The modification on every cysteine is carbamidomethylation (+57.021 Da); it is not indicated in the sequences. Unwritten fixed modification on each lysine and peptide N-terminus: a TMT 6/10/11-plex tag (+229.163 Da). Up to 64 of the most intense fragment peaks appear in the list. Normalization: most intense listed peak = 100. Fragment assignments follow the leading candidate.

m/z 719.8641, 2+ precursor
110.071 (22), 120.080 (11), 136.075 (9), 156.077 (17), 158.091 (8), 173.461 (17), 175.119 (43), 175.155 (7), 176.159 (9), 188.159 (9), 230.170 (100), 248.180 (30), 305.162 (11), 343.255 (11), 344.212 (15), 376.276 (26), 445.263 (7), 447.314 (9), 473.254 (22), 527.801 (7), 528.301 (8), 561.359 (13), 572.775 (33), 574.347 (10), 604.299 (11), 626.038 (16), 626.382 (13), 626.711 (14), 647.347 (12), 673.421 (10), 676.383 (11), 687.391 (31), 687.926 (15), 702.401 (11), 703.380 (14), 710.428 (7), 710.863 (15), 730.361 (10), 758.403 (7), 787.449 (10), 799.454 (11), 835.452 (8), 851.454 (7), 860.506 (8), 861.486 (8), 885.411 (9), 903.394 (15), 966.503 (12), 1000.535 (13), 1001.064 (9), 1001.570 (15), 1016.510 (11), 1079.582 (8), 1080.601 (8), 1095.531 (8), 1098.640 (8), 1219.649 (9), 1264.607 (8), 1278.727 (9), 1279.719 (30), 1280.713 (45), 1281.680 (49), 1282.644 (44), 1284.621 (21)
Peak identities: 175.119 = y1 | 1095.531 = y9 | 344.212 = b1 | 473.254 = b2 | 604.299 = b3 | 903.394 = b6 | 1016.510 = b7 | 1264.607 = b9 | 158.091 = y1-NH3 | 305.162 = y2-NH3 | 702.401 = y6-H2O | 703.380 = y6-NH3 | 885.411 = b6-H2O | 445.263 = a2 | 710.863 = precursor-H2O^2 | 120.080 = imm. F | 230.170 = whole tag
ID: NEMDPSLTFR (prob. 98%)
Precursor error: +0.8 ppm | Matched intensity: 31% | Bonds covered: 6 of 9 | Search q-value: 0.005 | Neutral mass: 1437.714 Da | Order taken from the database: D4-S6, T8-F9

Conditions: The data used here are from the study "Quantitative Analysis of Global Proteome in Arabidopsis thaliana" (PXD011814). This one is from Arabidopsis thaliana. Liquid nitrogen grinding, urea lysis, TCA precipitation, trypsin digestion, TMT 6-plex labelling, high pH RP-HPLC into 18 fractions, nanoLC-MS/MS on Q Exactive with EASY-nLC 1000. The sample: material: seedling. The protein sample was treated with trypsin for digestion. Instrument = Q Exactive; fragmentation = HCD.